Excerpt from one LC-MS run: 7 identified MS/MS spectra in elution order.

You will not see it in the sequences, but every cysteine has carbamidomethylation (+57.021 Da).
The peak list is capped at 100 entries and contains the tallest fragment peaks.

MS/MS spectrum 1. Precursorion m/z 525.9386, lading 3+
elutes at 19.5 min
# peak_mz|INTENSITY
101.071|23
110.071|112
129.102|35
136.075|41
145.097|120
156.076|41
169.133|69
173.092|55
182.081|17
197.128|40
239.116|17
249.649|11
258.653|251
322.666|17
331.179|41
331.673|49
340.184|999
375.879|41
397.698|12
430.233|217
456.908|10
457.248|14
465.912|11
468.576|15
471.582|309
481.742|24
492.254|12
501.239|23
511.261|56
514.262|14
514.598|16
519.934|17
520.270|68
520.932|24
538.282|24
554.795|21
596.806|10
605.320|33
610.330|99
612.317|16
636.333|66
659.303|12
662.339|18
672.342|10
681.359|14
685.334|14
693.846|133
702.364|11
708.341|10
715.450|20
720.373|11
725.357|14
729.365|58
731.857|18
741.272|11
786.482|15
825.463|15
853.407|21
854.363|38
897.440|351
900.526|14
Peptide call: TADGRLPADQRRGY
Confidence in the match: 90%
Modifications: none | Formula: C65H106N24O22 | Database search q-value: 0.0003
Assignments: 340.184 [y5++]; 897.440 [b9]; 430.233 [y11+++]; 693.846 [y12-NH3++]; 145.097 [a2]; 636.333 [y11-NH3++]; 729.365 [y13-NH3++]; 173.092 [b2]; 331.673 [y5-NH3++]; 136.075 [imm(Y)]; 538.282 [y9++]; 481.742 [y8++]; 101.071 [imm(Q)]; 501.239 [b5]; 662.339 [y5-NH3]; 182.081 [y1]; 519.934 [precursor-H2O+++]; 468.576 [y12+++]; 397.698 [y6++]; 492.254 [y13+++]; 702.364 [y12++]

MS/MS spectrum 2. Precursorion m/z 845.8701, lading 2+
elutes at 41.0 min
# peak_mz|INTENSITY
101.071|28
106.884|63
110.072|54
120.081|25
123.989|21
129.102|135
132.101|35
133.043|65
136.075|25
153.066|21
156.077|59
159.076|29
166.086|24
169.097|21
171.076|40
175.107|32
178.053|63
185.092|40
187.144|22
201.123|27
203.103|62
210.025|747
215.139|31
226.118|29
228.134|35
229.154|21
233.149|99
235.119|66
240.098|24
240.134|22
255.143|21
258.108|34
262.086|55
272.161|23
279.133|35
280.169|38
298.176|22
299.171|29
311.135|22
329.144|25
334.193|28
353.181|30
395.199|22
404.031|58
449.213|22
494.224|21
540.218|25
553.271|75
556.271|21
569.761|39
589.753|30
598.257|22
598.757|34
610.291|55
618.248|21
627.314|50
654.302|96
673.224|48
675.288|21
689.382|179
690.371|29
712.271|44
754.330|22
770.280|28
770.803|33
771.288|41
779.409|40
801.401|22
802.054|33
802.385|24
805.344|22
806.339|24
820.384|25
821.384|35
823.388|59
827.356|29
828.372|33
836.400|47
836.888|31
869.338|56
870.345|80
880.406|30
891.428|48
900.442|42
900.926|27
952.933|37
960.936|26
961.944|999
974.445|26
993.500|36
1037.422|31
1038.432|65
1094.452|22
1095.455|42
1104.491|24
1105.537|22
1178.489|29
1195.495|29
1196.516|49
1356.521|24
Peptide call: VPHDGTM[Oxidation]DPAGTCTTL picked at isotope +2
Confidence in the match: 90%
Modifications: oxidation on M7 | Formula: C68H109N19O27S2 | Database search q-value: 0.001
Assignments: 233.149 [y2]; 870.345 [b8 M+1]; 1038.432 [b10 M+1]; 133.043 [imm(C(cam))]; 869.338 [b8]; 110.072 [imm(H)]; 1095.455 [b11 M+1]; 132.101 [y1]; 821.384 [y8 M+1]; 598.757 [b12++ M+1]; 215.139 [y2-H2O]; 1037.422 [b10]; 1195.495 [b12]; 334.193 [b3]; 820.384 [y8]; 802.385 [y8-H2O]; 449.213 [b4]; 1094.452 [b11]; 754.330 [b7]; 805.344 [b8-CH4SO]; 598.257 [b12++]; 494.224 [y4]

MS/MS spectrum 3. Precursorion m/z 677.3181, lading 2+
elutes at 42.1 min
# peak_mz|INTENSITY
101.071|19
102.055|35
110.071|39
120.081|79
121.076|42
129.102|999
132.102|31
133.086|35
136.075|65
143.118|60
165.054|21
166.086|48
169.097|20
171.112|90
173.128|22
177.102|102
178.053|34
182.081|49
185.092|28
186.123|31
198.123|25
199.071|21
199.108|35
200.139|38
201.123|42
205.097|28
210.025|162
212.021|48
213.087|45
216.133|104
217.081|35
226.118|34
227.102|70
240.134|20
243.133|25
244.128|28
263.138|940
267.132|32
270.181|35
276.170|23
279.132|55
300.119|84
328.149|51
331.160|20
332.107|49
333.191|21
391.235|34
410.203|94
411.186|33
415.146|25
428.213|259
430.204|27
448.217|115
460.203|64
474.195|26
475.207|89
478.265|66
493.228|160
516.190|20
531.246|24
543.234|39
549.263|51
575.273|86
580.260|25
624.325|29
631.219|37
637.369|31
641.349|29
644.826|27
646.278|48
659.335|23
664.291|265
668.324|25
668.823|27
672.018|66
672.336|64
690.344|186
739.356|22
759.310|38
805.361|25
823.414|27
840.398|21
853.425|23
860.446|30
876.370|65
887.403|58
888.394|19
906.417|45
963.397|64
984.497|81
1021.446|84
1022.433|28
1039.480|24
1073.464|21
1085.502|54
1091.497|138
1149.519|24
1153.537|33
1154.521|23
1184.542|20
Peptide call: GFKDTDPDSKPF
Confidence in the match: 99%
Modifications: none | Formula: C61H88N14O21 | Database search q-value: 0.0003
Assignments: 263.138 [y2]; 664.291 [b6]; 428.213 [PDSK internal]; 690.344 [y6]; 1091.497 [b10]; 448.217 [b4]; 177.102 [a2]; 575.273 [y10++]; 300.119 [PDS internal]; 1021.446 [y9]; 120.081 [imm(F)]; 478.265 [y4]; 876.370 [b8]; 963.397 [b9]; 460.203 [KDTD internal]; 672.336 [y6-H2O]; 549.263 [b5]; 332.107 [DTD internal]; 646.278 [b6-H2O]; 166.086 [y1]; 906.417 [y8]; 391.235 [y3]; 205.097 [b2]; 430.204 [b4-H2O]; 415.146 [DPDS internal]; 333.191 [b3]; 331.160 [DSK internal]

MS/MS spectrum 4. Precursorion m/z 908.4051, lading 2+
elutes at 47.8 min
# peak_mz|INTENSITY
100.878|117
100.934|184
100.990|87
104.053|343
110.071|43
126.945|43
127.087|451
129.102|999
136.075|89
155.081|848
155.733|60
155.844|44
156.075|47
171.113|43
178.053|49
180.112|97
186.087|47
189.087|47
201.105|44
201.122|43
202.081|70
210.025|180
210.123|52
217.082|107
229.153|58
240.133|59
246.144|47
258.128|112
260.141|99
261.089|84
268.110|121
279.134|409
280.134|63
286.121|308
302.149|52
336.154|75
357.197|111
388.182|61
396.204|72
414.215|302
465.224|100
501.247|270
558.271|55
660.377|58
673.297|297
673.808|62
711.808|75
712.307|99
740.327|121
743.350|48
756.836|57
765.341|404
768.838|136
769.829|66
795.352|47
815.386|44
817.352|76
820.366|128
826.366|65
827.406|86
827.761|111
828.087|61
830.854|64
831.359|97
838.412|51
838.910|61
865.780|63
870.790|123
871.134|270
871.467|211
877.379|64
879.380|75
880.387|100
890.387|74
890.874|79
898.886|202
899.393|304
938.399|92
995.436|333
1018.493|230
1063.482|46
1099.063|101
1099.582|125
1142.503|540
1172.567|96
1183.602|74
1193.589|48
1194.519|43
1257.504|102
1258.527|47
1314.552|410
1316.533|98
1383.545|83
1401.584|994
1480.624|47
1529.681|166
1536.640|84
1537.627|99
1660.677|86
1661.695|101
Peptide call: GPMKSGN[Deamidated]FGGSRNMGGPY picked at isotope +1
Confidence in the match: 90%
Modifications: deamidation on N7 | Formula: C76H115N23O25S2
Assignments: 1401.584 [y14]; 155.081 [b2]; 1142.503 [y11]; 127.087 [a2]; 1314.552 [y13]; 279.134 [y2]; 765.341 [y15++]; 104.053 [imm(M)]; 995.436 [y10]; 286.121 [b3]; 899.393 [precursor-NH3++]; 414.215 [b4]; 673.297 [b7]; 501.247 [b5]; 898.886 [precursor-H2O++]; 1529.681 [y15]; 768.838 [b16++]; 820.366 [b8]; 740.327 [b15++]; 268.110 [b3-H2O]; 258.128 [a3]; 357.197 [PMK internal]; 712.307 [b14++ M+1]; 260.141 [MK internal]; 831.359 [y16++ M+1]; 938.399 [y9]; 136.075 [imm(Y)]; 817.352 [b17++]; 336.154 [y3]; 711.808 [b14++]; 879.380 [y17++]; 396.204 [b4-H2O]; 202.081 [GGS internal]; 830.854 [y16++]; 877.379 [b9]; 388.182 [KSGN[Deamidated] internal]; 756.836 [y15-NH3++]; 558.271 [b6]

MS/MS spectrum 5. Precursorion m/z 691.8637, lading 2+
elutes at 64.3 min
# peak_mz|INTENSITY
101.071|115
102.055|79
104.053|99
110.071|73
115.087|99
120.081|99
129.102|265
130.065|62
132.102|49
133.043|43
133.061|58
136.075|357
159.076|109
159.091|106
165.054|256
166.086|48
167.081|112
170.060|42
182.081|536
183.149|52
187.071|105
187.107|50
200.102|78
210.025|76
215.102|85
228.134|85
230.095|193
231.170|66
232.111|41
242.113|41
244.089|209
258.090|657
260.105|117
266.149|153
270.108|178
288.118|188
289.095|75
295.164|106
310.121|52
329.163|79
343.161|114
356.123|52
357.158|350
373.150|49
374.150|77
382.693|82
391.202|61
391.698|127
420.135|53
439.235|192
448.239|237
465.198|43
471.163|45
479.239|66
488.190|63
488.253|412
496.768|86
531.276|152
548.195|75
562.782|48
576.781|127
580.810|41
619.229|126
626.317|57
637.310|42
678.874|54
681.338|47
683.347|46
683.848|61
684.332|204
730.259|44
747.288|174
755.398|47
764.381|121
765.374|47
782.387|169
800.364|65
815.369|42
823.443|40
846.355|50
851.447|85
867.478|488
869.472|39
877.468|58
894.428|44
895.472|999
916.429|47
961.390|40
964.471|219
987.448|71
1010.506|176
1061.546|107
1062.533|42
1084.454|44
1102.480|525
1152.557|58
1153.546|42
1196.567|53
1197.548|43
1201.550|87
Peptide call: SHRGATATLPCVL
Confidence in the match: 99%
Modifications: only the fixed ones | Formula: C58H99N19O18S | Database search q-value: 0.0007
Assignments: 895.472 [b9]; 867.478 [a9]; 488.253 [y4]; 357.158 [PCV internal]; 448.239 [b9++]; 439.235 [b9-H2O++]; 782.387 [b8]; 576.781 [b11++]; 391.698 [b8++]; 764.381 [b8-H2O]; 496.768 [b10++]; 382.693 [b8-H2O++]; 110.071 [imm(H)]; 231.170 [y2]; 391.202 [y3]; 683.848 [precursor-NH3++ M+1]; 877.468 [b9-H2O]; 1152.557 [b11]; 626.317 [b12++]; 132.102 [y1]; 681.338 [b7]; 683.347 [precursor-NH3++]; 133.043 [imm(C(cam))]

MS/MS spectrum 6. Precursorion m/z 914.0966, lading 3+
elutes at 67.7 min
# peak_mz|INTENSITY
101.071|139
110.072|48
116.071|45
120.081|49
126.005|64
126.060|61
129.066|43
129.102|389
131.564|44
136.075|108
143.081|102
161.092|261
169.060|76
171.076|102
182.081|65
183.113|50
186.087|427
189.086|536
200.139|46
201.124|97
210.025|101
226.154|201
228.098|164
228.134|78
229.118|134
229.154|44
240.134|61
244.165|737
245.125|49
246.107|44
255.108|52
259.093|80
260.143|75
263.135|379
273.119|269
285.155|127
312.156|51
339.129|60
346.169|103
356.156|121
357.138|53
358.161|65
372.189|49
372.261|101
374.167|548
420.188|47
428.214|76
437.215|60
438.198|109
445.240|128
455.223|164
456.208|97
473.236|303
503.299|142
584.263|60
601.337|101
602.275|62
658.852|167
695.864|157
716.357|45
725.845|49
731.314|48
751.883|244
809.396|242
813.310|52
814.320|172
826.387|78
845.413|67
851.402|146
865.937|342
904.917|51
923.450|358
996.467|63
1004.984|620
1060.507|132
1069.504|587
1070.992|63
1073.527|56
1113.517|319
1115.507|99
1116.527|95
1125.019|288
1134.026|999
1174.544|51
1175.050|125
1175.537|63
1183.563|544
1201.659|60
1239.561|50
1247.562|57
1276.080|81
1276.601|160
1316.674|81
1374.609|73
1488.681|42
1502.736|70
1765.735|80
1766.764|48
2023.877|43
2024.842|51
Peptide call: TSGQVEEYDLDADDINSRVEMKPK picked at isotope +1
Confidence in the match: 99%
Modifications: none | Formula: C114H183N31O45S | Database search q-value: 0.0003
Assignments: 1134.026 [y19++]; 244.165 [y2]; 1004.984 [y17++]; 1069.504 [y18++]; 374.167 [b4]; 1183.563 [y20++]; 189.086 [b2]; 186.087 [GQ internal]; 129.102 [y1-H2O]; 923.450 [y16++]; 865.937 [y15++]; 473.236 [b5]; 1125.019 [y19-H2O++]; 273.119 [SGQ internal]; 161.092 [a2]; 751.883 [y13++]; 809.396 [y14++]; 226.154 [y2-H2O]; 658.852 [y11++]; 228.098 [b3-H2O]; 455.223 [b5-H2O]; 503.299 [y4]; 101.071 [imm(Q)]; 229.118 [VE internal]; 1060.507 [y18-H2O++]; 445.240 [a5]; 285.155 [GQV internal]; 1175.050 [y20-NH3++]; 356.156 [b4-H2O]; 136.075 [imm(Y)]; 346.169 [a4]; 171.076 [b2-H2O]; 601.337 [y10++]; 372.261 [y3]; 456.208 [b5-NH3]; 201.124 [VE-CO internal]; 259.093 [EE internal]; 1765.735 [b16]; 228.134 [QV internal]; 260.143 [MK internal]; 358.161 [VEE internal]; 996.467 [y17-NH3++]; 602.275 [b6]; 584.263 [b6-H2O]; 1201.659 [y10]; 357.138 [b4-NH3]; 255.108 [SGQ-H2O internal]; 1174.544 [y20-H2O++]; 1239.561 [b22-H2O++]; 372.189 [SGQV internal]; 731.314 [b7]; 200.139 [QV-CO internal]; 716.357 [y12++]; 246.107 [b3]

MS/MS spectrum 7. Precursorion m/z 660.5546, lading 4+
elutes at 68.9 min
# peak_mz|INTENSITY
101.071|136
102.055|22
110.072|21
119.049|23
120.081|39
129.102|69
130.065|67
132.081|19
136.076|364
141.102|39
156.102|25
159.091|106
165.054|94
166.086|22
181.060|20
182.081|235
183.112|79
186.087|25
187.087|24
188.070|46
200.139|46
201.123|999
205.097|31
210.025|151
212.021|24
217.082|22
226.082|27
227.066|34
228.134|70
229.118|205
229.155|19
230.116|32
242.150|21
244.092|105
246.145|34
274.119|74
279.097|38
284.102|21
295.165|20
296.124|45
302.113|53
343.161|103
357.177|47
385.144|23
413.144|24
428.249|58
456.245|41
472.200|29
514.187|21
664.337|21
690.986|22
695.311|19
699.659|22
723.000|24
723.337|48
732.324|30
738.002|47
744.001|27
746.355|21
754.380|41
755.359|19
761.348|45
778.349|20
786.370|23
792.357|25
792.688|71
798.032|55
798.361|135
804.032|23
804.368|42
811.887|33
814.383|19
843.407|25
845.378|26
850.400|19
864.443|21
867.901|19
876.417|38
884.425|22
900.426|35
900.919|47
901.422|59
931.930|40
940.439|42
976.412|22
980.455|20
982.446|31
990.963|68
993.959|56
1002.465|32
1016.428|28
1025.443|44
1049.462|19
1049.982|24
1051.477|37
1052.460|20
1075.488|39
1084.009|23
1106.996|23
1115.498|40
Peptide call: DLQDWTQEDERDKDAAKANLNY picked at isotope +1
Confidence in the match: 99%
Modifications: none | Formula: C111H168N32O43 | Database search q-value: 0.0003
Assignments: 201.123 [a2]; 136.076 [imm(Y)]; 182.081 [y1]; 229.118 [b2]; 101.071 [imm(Q)]; 159.091 [imm(W)]; 244.092 [QD internal]; 274.119 [DW-CO internal]; 228.134 [NL internal]; 990.963 [y17++]; 302.113 [DW internal]; 723.337 [y18+++ M+1]; 357.177 [b3]; 200.139 [AK internal]; 296.124 [y2]; 761.348 [y19+++]; 940.439 [y16++]; 804.368 [y20+++ M+1]; 754.380 [y13++]; 931.930 [y16-NH3++]; 1115.498 [b19++]; 1075.488 [y18-NH3++]; 279.097 [y2-NH3]; 876.417 [y15++]; 811.887 [y14++]; 982.446 [y17-NH3++]; 472.200 [b4]; 1016.428 [b8]; 744.001 [b19+++]; 186.087 [AN internal]; 723.000 [y18+++]; 804.032 [y20+++]; 1084.009 [y18++]; 1106.996 [b19-NH3++]; 102.055 [imm(E)]; 242.150 [LQ internal]; 864.443 [y8]; 1049.462 [b18-H2O++]; 867.901 [y15-NH3++]

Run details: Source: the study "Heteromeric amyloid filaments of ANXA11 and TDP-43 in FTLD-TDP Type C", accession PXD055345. Organism: Homo sapiens. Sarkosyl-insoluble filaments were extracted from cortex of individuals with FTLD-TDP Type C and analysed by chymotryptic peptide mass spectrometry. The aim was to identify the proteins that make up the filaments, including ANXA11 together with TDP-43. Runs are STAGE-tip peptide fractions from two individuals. Conditions of this sample: material: prefrontal cortex, sarkosyl-insoluble filament extract; clinical group: FTLD-TDP type C; extract: sarkosyl-insoluble, chymotrypsin digest; fraction: 1. Protein digestion was performed with chymotrypsin. For these measurements the instrument was Q Exactive Plus and fragmentation was done by HCD.